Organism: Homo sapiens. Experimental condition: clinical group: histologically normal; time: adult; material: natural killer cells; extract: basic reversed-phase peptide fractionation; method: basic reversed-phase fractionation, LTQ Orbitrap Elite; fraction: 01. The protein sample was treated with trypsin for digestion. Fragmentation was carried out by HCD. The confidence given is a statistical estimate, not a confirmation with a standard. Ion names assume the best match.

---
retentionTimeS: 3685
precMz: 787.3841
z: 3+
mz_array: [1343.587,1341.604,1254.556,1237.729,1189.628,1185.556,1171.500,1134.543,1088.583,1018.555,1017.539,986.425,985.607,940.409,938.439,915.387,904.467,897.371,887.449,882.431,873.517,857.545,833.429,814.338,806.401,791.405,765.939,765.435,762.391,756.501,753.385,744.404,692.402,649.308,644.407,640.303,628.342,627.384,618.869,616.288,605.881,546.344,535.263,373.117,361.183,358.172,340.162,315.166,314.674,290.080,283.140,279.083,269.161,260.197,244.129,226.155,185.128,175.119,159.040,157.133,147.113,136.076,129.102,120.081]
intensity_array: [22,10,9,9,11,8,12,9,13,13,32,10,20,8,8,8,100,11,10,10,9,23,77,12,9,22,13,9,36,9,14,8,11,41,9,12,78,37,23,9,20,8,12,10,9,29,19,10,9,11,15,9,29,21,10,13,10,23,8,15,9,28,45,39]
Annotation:
m/z 904.467: y8
m/z 833.429: y7
m/z 649.308: y5
m/z 762.391: y6
m/z 1017.539: y9
m/z 358.172: b3
m/z 175.119: y1
m/z 1343.587: b12
m/z 340.162: b3-H2O
m/z 157.133: internal AI-CO
m/z 283.140: internal PGQ
m/z 753.385: b7
m/z 1088.583: y10
m/z 640.303: b6
m/z 1171.500: b10
m/z 535.263: y4
m/z 1189.628: y11
m/z 290.080: internal EC[Carbamidomethyl]
m/z 315.166: internal LNS
m/z 185.128: internal AI
m/z 882.431: b8
m/z 887.449: y8-NH3
m/z 1254.556: b11-H2O
m/z 159.040: b1
Proposed sequence: [Carbamyl]-DKAPGQLEC[Carbamidomethyl]ETAIAALNSC[Carbamidomethyl]LR
How sure: near certain
Mods: carbamylation on the N-terminus, carbamidomethylation on C9 and carbamidomethylation on C19; Calculated monoisotopic mass: 2359.1260 Da; Mass error: +1.9 ppm; Backbone bonds with an ion: 14 of 20; Organism: Homo sapiens; Precursor neutral mass: 2359.130 Da; Stretches of unproven order: K2-A3, P4-Q6, C9-E10, S18-L20